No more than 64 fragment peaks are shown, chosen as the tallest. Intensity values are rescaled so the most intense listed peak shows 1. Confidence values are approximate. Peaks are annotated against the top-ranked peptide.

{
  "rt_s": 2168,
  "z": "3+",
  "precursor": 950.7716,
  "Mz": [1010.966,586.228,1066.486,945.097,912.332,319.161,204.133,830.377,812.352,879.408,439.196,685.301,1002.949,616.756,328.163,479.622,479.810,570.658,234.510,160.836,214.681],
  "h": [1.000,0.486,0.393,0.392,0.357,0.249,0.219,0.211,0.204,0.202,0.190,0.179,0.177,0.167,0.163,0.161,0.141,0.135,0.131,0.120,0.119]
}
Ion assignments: y(19)++ 1010.966; b(5)-NH3 586.228; y(20)-NH3++ 1066.486; prec-NH3+++ 945.097; y(8) 912.332; y(3) 319.161; y(2) 204.133; b(7) 830.377; b(4)-NH3 439.196; b(6)-NH3 685.301; b(3) 328.163
Peptide: QAQQM[Oxidation]VQPQSPVAVSQSKPGC[Carboxymethyl]YDN[Deamidated]GK
Confidence: possible, 60%
Other possibilities: -
Neutral mass: 2849.293 Da

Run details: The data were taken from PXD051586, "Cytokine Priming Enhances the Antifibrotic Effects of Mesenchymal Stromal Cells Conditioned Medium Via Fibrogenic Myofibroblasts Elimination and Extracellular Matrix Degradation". The sample was sourced from Homo sapiens. Conditioned medium concentrated on 3 kDa filters, protein quantified by Bradford, trypsin digestion; label-free LC-MS/MS on Ultimate 3000 HPLC with Orbitrap Fusion; Mascot search against human SwissProt. Conditions of this sample: strain: adipose-derived mesenchymal stromal cells; material: conditioned medium; treatment: none (resting); extract: proteins retained on 3 kDa filter. Proteins were subjected to digestion with trypsin. Acquisition instrument: Orbitrap Fusion.